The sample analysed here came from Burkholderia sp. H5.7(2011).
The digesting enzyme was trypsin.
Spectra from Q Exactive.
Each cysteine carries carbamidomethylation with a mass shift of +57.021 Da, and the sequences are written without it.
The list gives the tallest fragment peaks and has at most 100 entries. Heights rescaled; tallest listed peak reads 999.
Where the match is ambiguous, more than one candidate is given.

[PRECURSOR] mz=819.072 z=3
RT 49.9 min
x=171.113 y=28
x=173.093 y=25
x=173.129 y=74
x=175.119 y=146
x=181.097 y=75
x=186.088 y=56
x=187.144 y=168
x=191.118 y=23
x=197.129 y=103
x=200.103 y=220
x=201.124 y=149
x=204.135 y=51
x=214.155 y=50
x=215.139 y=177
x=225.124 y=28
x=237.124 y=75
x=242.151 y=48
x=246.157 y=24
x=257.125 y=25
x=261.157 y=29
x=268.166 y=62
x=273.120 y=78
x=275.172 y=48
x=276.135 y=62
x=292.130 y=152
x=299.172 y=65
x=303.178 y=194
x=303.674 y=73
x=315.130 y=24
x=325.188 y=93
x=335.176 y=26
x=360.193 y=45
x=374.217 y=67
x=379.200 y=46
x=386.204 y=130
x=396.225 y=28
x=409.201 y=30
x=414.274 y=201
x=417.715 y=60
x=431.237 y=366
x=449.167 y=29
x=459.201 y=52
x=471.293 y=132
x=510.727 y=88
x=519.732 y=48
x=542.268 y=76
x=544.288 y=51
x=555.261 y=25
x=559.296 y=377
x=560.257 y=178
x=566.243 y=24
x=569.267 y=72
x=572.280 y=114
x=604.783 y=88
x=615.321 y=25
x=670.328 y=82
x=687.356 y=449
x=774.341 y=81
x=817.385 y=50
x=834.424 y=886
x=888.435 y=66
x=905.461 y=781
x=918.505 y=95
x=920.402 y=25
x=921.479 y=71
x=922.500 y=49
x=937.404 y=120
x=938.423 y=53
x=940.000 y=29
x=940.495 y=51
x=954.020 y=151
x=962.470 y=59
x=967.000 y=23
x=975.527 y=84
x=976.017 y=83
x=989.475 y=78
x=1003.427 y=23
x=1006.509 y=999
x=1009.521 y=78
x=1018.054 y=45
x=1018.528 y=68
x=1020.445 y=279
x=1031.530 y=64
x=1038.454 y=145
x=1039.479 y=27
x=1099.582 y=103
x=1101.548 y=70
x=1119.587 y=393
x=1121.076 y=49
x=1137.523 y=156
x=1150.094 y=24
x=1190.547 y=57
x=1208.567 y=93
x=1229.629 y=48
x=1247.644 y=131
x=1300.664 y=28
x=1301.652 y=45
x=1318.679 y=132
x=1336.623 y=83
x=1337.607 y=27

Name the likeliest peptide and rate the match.
LSGQWSDYTVAQLTAFQQGAGAR
Match confidence: almost certain

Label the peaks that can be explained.
  175.119 y1
  246.157 y2
  303.178 y3
  374.217 y4
  431.237 y5
  559.296 y6
  687.356 y7
  834.424 y8
  417.715 y8(2+)
  905.461 y9
  1006.509 y10
  1119.587 y11
  1247.644 y12
  1318.679 y13
  201.124 b2
  386.204 b4
  572.280 b5
  774.341 b7
  937.404 b8
  1038.454 b9
  1137.523 b10
  1208.567 b11
  1336.623 b12
  542.268 y6-NH3
  670.328 y7-NH3
  817.385 y8-NH3
  409.201 y8-NH3(2+)
  888.435 y9-NH3
  989.475 y10-NH3
  1229.629 y12-H2O
  615.321 y12-H2O(2+)
  1300.664 y13-H2O
  1301.652 y13-NH3
  555.261 b5-NH3
  1020.445 b9-H2O
  1190.547 b11-H2O
  173.129 a2
  544.288 a5
  171.113 internal VA
  173.093 internal TA
  186.088 internal GQ
  187.144 internal LT-CO
  197.129 internal LT-H2O
  200.103 internal AQ
  214.155 internal QL-CO
  215.139 internal LT
  242.151 internal QL
  257.125 internal QQ
  273.120 internal SGQ
  276.135 internal FQ
  299.172 internal VAQ
  459.201 internal SGQW

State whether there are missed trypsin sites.
Missed cleavages: none.

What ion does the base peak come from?
m/z 1006.509 corresponds to y10, i.e. the last 10 residues (TAFQQGAGAR), charge 1+.

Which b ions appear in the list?
b2, b4, b5, b7, b8, b9, b10, b11 and b12.